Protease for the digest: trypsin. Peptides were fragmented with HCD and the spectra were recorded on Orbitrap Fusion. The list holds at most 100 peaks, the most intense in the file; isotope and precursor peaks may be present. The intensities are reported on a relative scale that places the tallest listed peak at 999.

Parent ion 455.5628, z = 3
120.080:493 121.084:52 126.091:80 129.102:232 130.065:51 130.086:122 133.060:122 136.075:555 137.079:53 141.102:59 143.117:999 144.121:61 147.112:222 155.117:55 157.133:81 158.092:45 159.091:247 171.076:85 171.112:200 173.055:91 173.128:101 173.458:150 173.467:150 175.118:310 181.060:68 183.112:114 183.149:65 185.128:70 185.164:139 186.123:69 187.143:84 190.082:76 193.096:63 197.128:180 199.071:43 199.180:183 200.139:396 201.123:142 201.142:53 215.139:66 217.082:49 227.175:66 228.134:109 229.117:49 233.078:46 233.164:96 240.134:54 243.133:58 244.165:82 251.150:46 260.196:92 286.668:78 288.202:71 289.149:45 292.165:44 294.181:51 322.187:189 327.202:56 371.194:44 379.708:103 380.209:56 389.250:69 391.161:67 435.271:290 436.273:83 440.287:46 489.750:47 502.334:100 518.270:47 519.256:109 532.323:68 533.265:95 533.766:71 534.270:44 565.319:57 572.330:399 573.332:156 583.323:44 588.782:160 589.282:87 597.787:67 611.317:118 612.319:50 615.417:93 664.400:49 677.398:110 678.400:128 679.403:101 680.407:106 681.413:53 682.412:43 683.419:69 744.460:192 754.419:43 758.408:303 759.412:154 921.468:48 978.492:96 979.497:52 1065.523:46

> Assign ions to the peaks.
  120.080 imm F
  121.084 imm F iso1
  136.075 imm Y
  137.079 imm Y iso1
  143.117 a2
  144.121 a2 iso1
  158.092 y1-NH3
  159.091 imm W
  171.112 b2
  175.118 y1
  199.071 internal ES-H2O
  201.123 internal VE-CO
  217.082 internal ES
  229.117 internal VE
  251.150 internal HL
  286.668 y4++
  322.187 y2
  371.194 y5-NH3++
  379.708 y5++
  380.209 y5++ iso1
  435.271 y3
  436.273 y3 iso1
  489.750 y7++
  533.265 y8++
  533.766 y8++ iso1
  534.270 y8++ iso2
  572.330 y4
  573.332 y4 iso1
  588.782 y9-H2O++
  589.282 y9-H2O++ iso1
  597.787 y9++
  758.408 y5
  759.412 y5 iso1
  921.468 y6
  978.492 y7
  979.497 y7 iso1
  1065.523 y8

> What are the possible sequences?
AVESGYWHLFR (99%)

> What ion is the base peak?
m/z 143.117: a2, the first 2 residues (AV), charge 1+, minus CO.

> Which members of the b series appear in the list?
b2.